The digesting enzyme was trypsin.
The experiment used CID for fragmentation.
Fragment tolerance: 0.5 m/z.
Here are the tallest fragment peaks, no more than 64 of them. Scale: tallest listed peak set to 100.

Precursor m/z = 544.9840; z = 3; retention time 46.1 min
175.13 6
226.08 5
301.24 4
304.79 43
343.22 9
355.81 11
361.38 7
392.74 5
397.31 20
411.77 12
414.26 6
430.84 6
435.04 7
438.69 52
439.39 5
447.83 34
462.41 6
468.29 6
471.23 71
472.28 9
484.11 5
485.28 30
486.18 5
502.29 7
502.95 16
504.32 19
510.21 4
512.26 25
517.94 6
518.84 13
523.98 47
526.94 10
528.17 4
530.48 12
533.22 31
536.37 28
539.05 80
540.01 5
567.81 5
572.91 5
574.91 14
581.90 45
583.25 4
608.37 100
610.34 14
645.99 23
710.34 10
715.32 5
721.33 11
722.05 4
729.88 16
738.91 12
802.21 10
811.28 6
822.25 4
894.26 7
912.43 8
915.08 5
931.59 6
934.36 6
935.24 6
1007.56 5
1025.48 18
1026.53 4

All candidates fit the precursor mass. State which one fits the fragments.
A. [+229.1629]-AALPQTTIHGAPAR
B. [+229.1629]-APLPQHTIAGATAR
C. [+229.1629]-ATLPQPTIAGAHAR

Option A, [+229.1629]-AALPQTTIHGAPAR. Ion matches (b and y): 22 for A, 5 for B and 4 for C.

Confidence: near certain, 99%
Labelled peaks:
- y1, 175.13
- y3, 343.22
- y4, 414.26
- y5, 471.23
- y6, 608.37
- y6++, 304.79
- y7, 721.33
- y7++, 361.38
- y8++, 411.77
- y9++, 462.41
- y11++, 574.91
- b1, 301.24
- b3, 485.28
- b5, 710.34
- b5++, 355.81
- b7, 912.43
- b8, 1025.48
- b9++, 581.90
- b10++, 610.34
- b11++, 645.99
- b13++, 729.88
- b7-H2O++, 447.83
- b8-H2O, 1007.56
- b8-H2O++, 504.32
- y4-NH3 or b6-H2O++, 397.31
- parent-H2O+++, 539.05
- y5 isotope, 472.28
- b3 isotope, 486.18
- b8 isotope, 1026.53